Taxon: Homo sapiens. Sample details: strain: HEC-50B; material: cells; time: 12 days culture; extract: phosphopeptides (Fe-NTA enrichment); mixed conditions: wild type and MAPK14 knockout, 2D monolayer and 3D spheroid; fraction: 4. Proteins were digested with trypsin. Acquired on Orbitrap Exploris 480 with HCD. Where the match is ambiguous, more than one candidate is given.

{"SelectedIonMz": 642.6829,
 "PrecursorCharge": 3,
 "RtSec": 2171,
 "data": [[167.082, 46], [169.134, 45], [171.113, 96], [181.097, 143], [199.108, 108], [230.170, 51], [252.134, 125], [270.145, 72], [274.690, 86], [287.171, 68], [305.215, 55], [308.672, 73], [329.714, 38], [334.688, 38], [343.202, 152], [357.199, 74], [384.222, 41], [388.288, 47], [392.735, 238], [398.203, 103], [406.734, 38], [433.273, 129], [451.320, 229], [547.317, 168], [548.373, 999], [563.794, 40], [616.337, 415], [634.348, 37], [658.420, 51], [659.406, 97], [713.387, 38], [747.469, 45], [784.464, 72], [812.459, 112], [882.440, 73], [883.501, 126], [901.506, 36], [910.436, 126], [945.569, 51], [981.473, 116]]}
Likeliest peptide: [TMTpro]-QNS[Phospho]PVAPTAQPK[TMTpro]
ID confidence: 0.99
Modified residues: a TMTpro tag on the N-terminus, phosphorylation on S3 and a TMTpro tag on K12; Formula: C69[13C]14H139N18[15N]4O27P; Precursor error: -0.0 ppm; Explained intensity: 76%; Bond coverage: 7 of 11; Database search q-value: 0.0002
Ion assignments: 171.113 = internal VA | 181.097 = internal PT-H2O | 199.108 = internal PT | 252.134 = internal APT-H2O | 270.145 = internal APT | 274.690 = y2^2 | 305.215 = cleaved tag | 398.203 = internal PTAQ | 433.273 = b1 | 451.320 = y1 | 547.317 = b2 | 548.373 = y2 | 616.337 = b3-H3PO4 | 658.420 = y3-H2O | 659.406 = y3-NH3 | 713.387 = b4-H3PO4 | 747.469 = y4 | 812.459 = b5-H3PO4 | 882.440 = a5 | 883.501 = b6-H3PO4 | 910.436 = b5 | 945.569 = y6 | 981.473 = b6